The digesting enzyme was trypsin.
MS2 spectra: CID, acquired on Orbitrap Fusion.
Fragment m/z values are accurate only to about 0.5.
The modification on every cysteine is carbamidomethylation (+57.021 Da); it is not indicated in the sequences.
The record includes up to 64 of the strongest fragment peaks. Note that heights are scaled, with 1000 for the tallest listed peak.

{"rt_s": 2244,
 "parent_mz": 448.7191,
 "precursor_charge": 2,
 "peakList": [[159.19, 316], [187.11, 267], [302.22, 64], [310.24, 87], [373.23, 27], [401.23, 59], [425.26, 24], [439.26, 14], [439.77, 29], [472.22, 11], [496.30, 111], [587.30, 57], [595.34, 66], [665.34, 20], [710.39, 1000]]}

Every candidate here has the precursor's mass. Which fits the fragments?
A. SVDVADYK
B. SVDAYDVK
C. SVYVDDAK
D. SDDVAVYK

The answer is A.

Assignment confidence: very strong, 99%
What each peak is: 710.39 [y6]; 159.19 [a2]; 187.11 [b2]; 496.30 [y4]; 310.24 [y2]; 595.34 [y5]; 302.22 [b3]; 401.23 [b4]; 587.30 [b6]; 439.77 [p-H2O^2+]; 373.23 [a4]; 425.26 [y3]; 472.22 [b5]